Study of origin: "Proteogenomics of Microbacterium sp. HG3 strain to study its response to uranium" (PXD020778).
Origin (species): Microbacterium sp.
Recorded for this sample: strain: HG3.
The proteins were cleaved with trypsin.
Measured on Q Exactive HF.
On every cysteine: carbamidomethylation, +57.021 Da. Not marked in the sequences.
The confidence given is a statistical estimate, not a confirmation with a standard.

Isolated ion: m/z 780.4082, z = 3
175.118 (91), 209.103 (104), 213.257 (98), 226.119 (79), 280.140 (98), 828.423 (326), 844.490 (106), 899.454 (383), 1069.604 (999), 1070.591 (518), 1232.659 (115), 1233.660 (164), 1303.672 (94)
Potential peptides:
- RALAEATDAHAYPQTVGTPTLR [0.90]
Formula: C101H163N31O33
Error: -0.1 ppm
Matched intensity: 78%
Backbone bonds with an ion: 6 of 21
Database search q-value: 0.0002
Observed mass: 2338.203 Da
Peaks accounted for:
175.118	y1
209.103	AH internal
226.119	PQ internal
280.140	AHA internal
828.423	b8
844.490	y8
899.454	b9
1069.604	y10
1232.659	y11
1233.660	y11 13C